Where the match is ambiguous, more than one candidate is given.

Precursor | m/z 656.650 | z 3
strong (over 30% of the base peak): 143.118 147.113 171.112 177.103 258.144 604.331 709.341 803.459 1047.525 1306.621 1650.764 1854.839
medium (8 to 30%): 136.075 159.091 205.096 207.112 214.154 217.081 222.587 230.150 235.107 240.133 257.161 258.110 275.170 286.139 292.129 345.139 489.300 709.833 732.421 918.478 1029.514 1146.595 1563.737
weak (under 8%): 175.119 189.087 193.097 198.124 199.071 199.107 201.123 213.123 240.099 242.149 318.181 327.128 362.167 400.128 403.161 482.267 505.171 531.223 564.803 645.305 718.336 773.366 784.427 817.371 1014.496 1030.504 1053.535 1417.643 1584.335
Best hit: LGFSEQC[Carbamidomethyl]VEDAKDTIQK
Conf.: 0.99
Modifications: carbamidomethylation on C7; Formula: C83H134N22O31S; Share of listed intensity explained: 83%; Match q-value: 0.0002; Precursor neutral mass: 1966.928 Da
Annotated peaks:
  147.113 y1 +K
  275.170 y2 +Q
  489.300 y4 +TI
  604.331 y5 +D
  732.421 y6 +K
  803.459 y7 +A
  918.478 y8 +D
  1047.525 y9 +E
  1146.595 y10 +V
  1306.621 y11 +C[Carbamidomethyl]
  1563.737 y13 +EQ
  1650.764 y14 +S
  1854.839 y16 +GF
  171.112 b2 +LG
  318.181 b3 +F
  257.161 y2-H2O
  258.144 y2-NH3
  1029.514 y9-H2O
  1030.504 y9-NH3
  564.803 y10-H2O²⁺
  645.305 y11-NH3²⁺
  1417.643 y12-NH3
  709.341 y12-NH3²⁺
  773.366 y13-H2O²⁺
  817.371 y14-NH3²⁺
  143.118 a2
  177.103 int(GF-CO)
  189.087 int(SE-CO)
  199.071 int(SE-H2O)
  205.096 int(GF)
  207.112 int(FS-CO)
  214.154 int(IQ-CO)
  217.081 int(SE)
  235.107 int(FS)
  242.149 int(IQ)
  292.129 int(GFS)
  327.128 int(SEQ-H2O)
  345.139 int(SEQ)
  505.171 int(SEQC[Carbamidomethyl])

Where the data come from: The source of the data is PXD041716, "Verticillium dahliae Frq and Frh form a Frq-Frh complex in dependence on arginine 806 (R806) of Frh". Sample: Verticillium dahliae JR2. Mycelia grown 2 days in simulated xylem medium in light; GFP-trap pull-down; chloroform-methanol extraction; trypsin digestion with RapiGest; StageTip cleanup; LC-MS/MS on Q Exactive HF (HCD); MaxQuant/Perseus label-free analysis. Recorded for this sample: strain: JR2; material: mycelium; medium: simulated xylem medium; time: 2 days; extract: GFP pull-down eluate. Protease for the digest: trypsin. Measured on Q Exactive HF. Where isotope peaks gave a fragment's charge, it was converted to its singly charged m/z.